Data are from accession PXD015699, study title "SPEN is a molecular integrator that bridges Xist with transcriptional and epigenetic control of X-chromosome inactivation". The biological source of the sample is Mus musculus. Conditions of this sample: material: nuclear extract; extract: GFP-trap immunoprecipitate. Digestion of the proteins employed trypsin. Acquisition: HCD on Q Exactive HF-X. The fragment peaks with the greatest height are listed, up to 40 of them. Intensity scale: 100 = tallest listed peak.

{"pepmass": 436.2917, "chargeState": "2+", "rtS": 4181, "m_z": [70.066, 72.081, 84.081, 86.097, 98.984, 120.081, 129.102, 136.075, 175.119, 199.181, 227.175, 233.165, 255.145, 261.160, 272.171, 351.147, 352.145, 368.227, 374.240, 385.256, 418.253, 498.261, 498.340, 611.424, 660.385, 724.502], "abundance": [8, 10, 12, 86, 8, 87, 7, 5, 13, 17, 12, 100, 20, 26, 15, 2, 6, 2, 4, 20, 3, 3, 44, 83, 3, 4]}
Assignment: FIIIIPR (very strong)
Modified residues: none
Elemental formula: C44H74N10O8
Mass error: -0.3 ppm
Cleavages seen: 6 of 6
From protein: Nonsense-mediated mRNA decay factor SMG5 (Smg5, Q6ZPY2)
Location: 881-887
Precursor neutral mass: 870.569 Da
Order not fixed by the main ion series: none
Matched peaks: immonium P 70.066 | immonium L/I 86.097 | immonium F 120.081 | y1+ 175.119 | int(II-CO) 199.181 | int(II) 227.175 | a2+ 233.165 | y2-NH3+ 255.145 | b2+ 261.160 | y2+ 272.171 | y3-NH3+ 368.227 | b3+ 374.240 | y3+ 385.256 | y4+ 498.340 | y5+ 611.424 | y6+ 724.502